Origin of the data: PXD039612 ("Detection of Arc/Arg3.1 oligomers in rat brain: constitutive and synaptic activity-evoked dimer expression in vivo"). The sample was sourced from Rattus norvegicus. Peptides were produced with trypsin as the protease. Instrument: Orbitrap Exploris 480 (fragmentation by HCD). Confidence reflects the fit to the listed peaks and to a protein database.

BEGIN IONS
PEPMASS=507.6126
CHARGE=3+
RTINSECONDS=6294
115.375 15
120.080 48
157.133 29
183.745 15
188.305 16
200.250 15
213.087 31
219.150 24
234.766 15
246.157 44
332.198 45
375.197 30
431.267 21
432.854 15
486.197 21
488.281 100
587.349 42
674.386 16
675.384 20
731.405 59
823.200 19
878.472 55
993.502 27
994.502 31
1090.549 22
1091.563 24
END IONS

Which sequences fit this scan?
ALFVPDFGSVLEAR (90%)

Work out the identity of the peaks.
246.16 y2
375.20 y3
488.28 y4
587.35 y5
674.39 y6
731.41 y7
878.47 y8
993.50 y9
1090.55 y10
332.20 b3
431.27 b4
157.13 a2
213.09 int. PD
120.08 F immonium
994.50 y9 M+1

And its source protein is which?
PNMA family member 3 (Pnma3, D3Z8Y9), residues 366 to 379.